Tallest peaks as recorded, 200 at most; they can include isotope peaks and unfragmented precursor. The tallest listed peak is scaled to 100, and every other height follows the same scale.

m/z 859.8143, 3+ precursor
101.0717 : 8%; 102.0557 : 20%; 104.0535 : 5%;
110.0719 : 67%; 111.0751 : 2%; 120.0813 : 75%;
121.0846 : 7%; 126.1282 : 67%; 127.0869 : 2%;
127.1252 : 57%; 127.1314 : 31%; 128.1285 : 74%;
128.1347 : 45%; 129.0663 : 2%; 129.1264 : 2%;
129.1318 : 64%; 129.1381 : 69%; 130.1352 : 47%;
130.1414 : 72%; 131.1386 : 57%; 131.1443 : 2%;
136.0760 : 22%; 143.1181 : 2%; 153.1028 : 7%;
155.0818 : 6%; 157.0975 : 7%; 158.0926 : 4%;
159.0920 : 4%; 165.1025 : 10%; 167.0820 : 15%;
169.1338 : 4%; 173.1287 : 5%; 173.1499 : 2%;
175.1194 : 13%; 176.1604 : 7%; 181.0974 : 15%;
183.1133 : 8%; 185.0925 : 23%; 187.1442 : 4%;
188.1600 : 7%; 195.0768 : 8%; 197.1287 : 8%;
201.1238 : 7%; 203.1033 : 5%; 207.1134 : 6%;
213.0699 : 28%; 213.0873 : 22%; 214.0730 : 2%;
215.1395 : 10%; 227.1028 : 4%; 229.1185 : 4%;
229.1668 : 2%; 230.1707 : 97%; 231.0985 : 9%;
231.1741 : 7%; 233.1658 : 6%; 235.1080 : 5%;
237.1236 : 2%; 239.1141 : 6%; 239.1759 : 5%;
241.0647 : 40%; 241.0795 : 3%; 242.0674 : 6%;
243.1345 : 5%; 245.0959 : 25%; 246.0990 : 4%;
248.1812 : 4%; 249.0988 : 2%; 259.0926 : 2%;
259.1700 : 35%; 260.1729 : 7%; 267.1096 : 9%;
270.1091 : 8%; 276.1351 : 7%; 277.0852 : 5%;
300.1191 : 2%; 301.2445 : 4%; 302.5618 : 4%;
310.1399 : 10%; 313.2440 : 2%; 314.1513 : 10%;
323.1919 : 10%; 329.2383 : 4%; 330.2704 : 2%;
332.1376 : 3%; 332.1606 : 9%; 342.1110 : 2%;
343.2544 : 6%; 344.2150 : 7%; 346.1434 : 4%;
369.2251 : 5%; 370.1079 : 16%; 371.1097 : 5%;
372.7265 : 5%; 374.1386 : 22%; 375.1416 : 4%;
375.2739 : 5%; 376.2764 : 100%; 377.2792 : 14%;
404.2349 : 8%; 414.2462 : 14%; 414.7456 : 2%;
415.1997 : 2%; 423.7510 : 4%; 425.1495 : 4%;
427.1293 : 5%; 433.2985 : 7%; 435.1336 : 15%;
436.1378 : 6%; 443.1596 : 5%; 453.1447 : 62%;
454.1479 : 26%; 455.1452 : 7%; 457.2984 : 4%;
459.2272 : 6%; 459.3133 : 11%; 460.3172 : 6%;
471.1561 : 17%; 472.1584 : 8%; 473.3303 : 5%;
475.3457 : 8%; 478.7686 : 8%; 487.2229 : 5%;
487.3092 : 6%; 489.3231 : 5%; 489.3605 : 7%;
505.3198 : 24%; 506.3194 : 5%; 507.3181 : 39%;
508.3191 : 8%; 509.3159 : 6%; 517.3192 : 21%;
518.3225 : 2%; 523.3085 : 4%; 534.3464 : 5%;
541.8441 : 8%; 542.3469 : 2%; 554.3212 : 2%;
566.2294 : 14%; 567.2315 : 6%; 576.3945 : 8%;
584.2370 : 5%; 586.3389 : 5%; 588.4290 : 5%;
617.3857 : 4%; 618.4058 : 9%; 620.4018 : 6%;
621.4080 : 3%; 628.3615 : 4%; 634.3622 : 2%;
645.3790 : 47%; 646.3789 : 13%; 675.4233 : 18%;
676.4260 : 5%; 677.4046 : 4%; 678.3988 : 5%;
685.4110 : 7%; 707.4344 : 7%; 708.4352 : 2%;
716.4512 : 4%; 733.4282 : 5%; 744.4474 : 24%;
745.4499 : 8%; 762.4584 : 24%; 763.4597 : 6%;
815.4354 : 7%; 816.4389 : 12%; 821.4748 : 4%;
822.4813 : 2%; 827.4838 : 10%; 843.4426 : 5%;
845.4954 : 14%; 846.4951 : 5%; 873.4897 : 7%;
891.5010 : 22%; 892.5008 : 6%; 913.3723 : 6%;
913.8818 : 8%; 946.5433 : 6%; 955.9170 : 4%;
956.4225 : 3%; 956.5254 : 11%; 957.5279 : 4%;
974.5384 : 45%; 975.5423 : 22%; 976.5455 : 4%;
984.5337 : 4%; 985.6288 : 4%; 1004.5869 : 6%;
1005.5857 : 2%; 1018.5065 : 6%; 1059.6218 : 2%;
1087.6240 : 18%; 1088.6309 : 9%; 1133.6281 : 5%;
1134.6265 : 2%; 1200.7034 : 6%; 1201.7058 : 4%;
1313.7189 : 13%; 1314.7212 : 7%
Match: [+229.1629]-SSLQVTELLPM[+15.9949]EIESGLEK[+229.1629] (secure, 99%)
Precursor error: +7.2 ppm | Intensity explained: 53% | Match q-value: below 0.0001 | Precursor neutral mass: 2576.421 Da | Order taken from the database: S1-S2, P10-M11
Interpreted peaks: imm. Q (101.0717) | imm. E (102.0557) | imm. M (104.0535) | reporter (126.1282) | reporter (127.1252) | reporter (127.1314) | reporter (128.1285) | reporter (128.1347) | reporter (129.1264) | reporter (129.1318) | reporter (129.1381) | reporter (130.1352) | reporter (130.1414) | reporter (131.1386) | reporter (131.1443) | tag ion (230.1707) | tag ion 13C (231.1741) | y5-H2O++ (372.7265) | int. PM[+15.9949]E (374.1386) | int. PM[+15.9949]E 13C (375.1416) | y1 (376.2764) | y1 13C (377.2792) | b2 (404.2349) | int. LPM[+15.9949]E (487.2229) | y2-H2O (487.3092) | a3 (489.3231) | y2 (505.3198) | y2 13C (506.3194) | b3 (517.3192) | b3 13C (518.3225) | a4 (617.3857) | y3 (618.4058) | b4 (645.3790) | b4 13C (646.3789) | y4 (675.4233) | y4 13C (676.4260) | a5 (716.4512) | b5 (744.4474) | b5 13C (745.4499) | y5 (762.4584) | y5 13C (763.4597) | b6-H2O (827.4838) | b6 (845.4954) | b6 13C (846.4951) | y6-H2O (873.4897) | y6 (891.5010) | y6 13C (892.5008) | a7 (946.5433) | b7-H2O (956.5254) | b7-H2O 13C (957.5279) | b7 (974.5384) | b7 13C (975.5423) | b7 13C2 (976.5455) | y7 (1004.5869) | y7 13C (1005.5857) | a8 (1059.6218) | b8 (1087.6240) | b8 13C (1088.6309) | y8 (1133.6281) | y8 13C (1134.6265) | b9 (1200.7034) | b9 13C (1201.7058) | y10-CH4SO (1313.7189) | y10-CH4SO 13C (1314.7212)

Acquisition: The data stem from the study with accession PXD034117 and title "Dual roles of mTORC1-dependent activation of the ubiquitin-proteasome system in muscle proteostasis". Derived from Mus musculus. The sample: material: skeletal muscle. Protease: trypsin. Spectra were acquired on Q Exactive HF.